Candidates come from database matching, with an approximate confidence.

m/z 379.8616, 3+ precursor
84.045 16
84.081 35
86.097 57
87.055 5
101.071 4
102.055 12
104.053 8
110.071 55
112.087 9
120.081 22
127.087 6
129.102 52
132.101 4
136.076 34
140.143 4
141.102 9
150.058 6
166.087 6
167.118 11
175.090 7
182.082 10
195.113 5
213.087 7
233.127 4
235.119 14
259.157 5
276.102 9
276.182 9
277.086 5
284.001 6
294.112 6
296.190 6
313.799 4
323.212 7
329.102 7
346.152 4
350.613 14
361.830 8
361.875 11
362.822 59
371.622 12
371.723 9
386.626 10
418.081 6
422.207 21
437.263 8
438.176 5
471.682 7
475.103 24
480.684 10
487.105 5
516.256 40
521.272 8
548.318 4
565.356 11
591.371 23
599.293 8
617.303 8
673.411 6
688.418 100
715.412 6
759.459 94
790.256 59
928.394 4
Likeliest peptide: RFPDTVKQM[Oxidation]
Assignment confidence: 90%
Calculated monoisotopic mass: 1136.5648 Da
Precursor mass error: -1.6 ppm
Explained intensity: 21%
Cleavages seen: 4 of 8
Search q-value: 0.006
Peak identities:
* 84.045 = imm. Q-NH3
* 84.081 = imm. K-NH3
* 101.071 = imm. Q
* 102.055 = y1-CH4SO
* 104.053 = imm. M
* 112.087 = imm. R-NH3
* 120.081 = imm. F
* 276.102 = y2-H2O
* 276.182 = a2
* 277.086 = y2-NH3
* 294.112 = y2
* 422.207 = y3
* 516.256 = b4
* 521.272 = y4
* 599.293 = b5-H2O
* 617.303 = b5

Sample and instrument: The analysed material came from Homo sapiens. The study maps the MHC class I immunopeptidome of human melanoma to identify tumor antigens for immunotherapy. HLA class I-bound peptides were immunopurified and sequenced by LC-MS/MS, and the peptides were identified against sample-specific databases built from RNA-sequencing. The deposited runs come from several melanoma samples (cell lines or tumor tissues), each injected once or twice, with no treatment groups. Sample details: extract: MHC class I immunoprecipitated peptides. The analysis was done without digesting the sample with a protease. Mass spectrometer: orbitrap.